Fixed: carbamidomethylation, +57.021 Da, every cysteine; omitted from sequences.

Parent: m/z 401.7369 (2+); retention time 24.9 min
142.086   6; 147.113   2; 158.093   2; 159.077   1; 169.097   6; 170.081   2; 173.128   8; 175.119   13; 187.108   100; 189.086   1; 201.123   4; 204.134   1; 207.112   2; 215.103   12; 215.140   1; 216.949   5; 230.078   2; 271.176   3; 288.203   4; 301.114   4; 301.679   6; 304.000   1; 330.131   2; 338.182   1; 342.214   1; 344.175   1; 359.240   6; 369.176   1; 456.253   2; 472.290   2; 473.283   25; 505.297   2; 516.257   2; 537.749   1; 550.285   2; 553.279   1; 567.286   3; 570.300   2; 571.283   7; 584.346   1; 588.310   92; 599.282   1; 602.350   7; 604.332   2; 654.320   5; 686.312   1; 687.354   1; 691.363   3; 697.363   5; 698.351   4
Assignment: VTPTSLGK
Estimated probability: 95%
Chemical formula: C35H63N9O12
Monoisotopic mass: 801.4596 Da
Mass error: -0.5 ppm
Explained intensity: 35%
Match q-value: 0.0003
Organism: Bos taurus
Neutral mass: 801.459 Da
Peak labels:
* 147.11 = y1
* 173.13 = a2
* 187.11 = y2-NH3
* 201.12 = b2
* 204.13 = y2
* 301.68 = y6++
* 505.30 = y5
* 584.35 = y6-H2O
* 602.35 = y6

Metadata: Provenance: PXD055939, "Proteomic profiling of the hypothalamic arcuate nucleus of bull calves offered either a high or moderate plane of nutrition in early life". Derived from Bos taurus. Experimental condition: material: hypothalamic arcuate nucleus. Digestion of the proteins employed trypsin. Fragmentation: HCD; instrument: Q Exactive HF.